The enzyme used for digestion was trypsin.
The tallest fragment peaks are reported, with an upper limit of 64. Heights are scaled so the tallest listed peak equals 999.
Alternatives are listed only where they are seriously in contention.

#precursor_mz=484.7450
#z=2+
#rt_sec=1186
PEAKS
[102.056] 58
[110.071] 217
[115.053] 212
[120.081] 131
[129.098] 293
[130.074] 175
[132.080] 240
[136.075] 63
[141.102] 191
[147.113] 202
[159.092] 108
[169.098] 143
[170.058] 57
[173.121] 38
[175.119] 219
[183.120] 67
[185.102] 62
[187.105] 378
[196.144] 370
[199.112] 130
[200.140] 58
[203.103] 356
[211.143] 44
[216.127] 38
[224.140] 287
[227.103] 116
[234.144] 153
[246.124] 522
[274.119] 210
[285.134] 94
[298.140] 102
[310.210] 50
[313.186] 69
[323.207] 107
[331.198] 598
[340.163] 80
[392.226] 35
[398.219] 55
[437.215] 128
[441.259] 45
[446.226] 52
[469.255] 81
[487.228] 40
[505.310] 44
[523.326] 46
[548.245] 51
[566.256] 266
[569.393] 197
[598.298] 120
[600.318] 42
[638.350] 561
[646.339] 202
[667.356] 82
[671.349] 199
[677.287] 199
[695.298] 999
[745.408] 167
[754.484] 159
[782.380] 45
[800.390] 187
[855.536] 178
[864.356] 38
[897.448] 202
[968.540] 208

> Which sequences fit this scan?
APEALFHPS (0.99)

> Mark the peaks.
203.10 -> y2 | 340.16 -> y3 | 487.23 -> y4 | 600.32 -> y5 | 671.35 -> y6 | 800.39 -> y7 | 897.45 -> y8 | 169.10 -> b2 | 298.14 -> b3 | 782.38 -> y7-H2O | 141.10 -> a2 | 102.06 -> immonium E | 110.07 -> immonium H | 120.08 -> immonium F

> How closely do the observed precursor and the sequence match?
The m/z should be 484.7454 in theory, so the error is -0.9 ppm.